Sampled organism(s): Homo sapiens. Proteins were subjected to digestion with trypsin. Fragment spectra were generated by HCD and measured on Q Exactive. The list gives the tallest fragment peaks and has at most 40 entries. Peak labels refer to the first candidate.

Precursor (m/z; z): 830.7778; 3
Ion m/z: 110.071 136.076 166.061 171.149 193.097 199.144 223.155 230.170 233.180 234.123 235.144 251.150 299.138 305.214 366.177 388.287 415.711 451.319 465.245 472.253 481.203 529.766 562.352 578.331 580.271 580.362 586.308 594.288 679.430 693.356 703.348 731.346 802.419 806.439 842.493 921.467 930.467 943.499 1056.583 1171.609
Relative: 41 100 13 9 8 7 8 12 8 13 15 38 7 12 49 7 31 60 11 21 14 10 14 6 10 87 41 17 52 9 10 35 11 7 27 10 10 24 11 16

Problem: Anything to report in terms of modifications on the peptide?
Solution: Reportable modification: yes; a TMTpro tag on K19.

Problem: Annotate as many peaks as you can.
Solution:
  110.071 immonium H
  136.076 immonium Y
  223.155 a2+
  251.150 b2+
  305.214 intact tag
  366.177 b3+
  415.711 b7++
  451.319 y1+
  465.245 b4+
  472.253 b8++
  481.203 int(HDVE)
  562.352 y2-H2O+
  580.362 y2+
  586.308 b10++
  594.288 b5+
  679.430 y3+
  703.348 a6+
  731.346 b6+
  842.493 y4+
  943.499 b8+
  1056.583 b9+
  1171.609 b10+

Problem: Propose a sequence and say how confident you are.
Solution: LHDVEHVLIDVGTGYYVEK[TMTpro]
Confidence: very high, 99%

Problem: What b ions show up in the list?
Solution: b2, b3, b4, b5, b6, b7, b8, b9 and b10.

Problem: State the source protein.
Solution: Prefoldin subunit 5 (PFDN5, Q99471), residues 76 to 94.

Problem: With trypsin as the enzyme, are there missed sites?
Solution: Count: 0.